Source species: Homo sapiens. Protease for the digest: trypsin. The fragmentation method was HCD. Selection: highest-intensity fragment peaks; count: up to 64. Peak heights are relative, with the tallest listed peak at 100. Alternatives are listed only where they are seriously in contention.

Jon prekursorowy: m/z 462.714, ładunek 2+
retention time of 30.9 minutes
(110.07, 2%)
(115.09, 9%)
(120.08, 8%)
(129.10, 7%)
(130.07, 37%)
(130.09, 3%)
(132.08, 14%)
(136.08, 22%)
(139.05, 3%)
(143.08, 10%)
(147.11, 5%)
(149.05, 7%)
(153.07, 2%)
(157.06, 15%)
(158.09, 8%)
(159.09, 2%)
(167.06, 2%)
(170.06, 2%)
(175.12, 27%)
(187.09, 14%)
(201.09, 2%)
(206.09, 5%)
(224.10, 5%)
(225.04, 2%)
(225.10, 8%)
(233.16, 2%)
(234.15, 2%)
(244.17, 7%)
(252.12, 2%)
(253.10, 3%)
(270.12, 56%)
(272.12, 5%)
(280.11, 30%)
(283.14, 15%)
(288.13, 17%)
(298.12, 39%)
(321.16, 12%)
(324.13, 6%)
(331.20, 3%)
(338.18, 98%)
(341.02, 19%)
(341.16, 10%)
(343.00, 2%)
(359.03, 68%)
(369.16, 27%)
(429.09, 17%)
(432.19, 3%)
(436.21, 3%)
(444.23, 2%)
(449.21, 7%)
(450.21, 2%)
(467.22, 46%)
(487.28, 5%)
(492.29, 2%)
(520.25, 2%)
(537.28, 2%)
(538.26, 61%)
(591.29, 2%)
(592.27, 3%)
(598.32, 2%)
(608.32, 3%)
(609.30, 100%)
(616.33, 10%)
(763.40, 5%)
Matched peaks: y1 +R = 175.12; y2 +Y = 338.18; y3 +Q(+0.98) = 467.22; y4 +A = 538.26; y5 +A = 609.30; y1-NH3 = 158.09; y2-NH3 = 321.16; y3-H2O = 449.21; y4-H2O = 520.25; y5-NH3 = 592.27; b2-H2O = 298.12; b3-H2O = 369.16; a2 = 288.13; internal AA-CO = 115.09; internal AA = 143.08; internal AQ(+0.98) = 201.09; internal AAQ(+0.98) = 272.12; imm. Y = 136.08; imm. W = 159.09
Proposed sequence: EWAAQ(+0.98)YR, 99%
Formula: C42H57N11O13
Backbone bonds with an ion: 5 of 6
Protein: Melanoma-associated antigen D2 (MAGED2, Q9UNF1)
Residues: 470-476
Protein's organism: Homo sapiens
Order not shown by the fragments: E1-W2